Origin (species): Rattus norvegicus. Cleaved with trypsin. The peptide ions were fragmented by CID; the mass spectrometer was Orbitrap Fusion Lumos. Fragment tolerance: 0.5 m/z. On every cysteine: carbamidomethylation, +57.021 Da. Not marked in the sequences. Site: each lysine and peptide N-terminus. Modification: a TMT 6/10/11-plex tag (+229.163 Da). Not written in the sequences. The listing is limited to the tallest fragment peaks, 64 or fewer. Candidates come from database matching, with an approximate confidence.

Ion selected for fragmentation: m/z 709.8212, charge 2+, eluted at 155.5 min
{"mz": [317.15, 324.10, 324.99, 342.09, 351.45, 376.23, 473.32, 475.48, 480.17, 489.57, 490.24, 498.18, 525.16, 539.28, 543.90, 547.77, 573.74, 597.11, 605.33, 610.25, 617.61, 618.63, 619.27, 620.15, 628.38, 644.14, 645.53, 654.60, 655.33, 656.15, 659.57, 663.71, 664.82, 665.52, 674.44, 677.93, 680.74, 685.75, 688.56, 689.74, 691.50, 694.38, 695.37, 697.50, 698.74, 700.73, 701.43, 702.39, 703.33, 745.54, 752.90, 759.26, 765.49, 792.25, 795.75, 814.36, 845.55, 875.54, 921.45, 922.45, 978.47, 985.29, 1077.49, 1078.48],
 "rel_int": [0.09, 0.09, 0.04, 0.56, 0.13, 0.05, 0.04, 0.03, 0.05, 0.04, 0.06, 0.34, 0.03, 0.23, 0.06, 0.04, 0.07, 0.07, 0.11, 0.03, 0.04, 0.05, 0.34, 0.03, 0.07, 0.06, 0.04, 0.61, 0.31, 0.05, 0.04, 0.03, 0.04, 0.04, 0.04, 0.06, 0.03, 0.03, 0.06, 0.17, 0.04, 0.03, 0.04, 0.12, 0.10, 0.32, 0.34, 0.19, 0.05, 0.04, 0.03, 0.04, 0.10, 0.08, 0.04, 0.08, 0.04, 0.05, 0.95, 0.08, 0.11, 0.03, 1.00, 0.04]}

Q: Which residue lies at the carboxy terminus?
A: Y (tyrosine).

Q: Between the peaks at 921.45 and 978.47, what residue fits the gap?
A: A gap of 57.02 fits glycine (G), residue mass 57.02.

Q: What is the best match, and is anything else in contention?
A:
  NNFCGVGVCY: 99%

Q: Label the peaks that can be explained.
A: 342.09: y2; 498.18: y4; 814.36: y7; 605.33: b3; 765.49: b4; 921.45: b6; 978.47: b7; 1077.49: b8; 324.10: y2-H2O; 480.17: y4-H2O; 700.73: prec-H2O++; 922.45: b6 M+1; 1078.48: b8 M+1

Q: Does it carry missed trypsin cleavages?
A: No missed cleavages.

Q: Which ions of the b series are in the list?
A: b3, b4, b6, b7 and b8.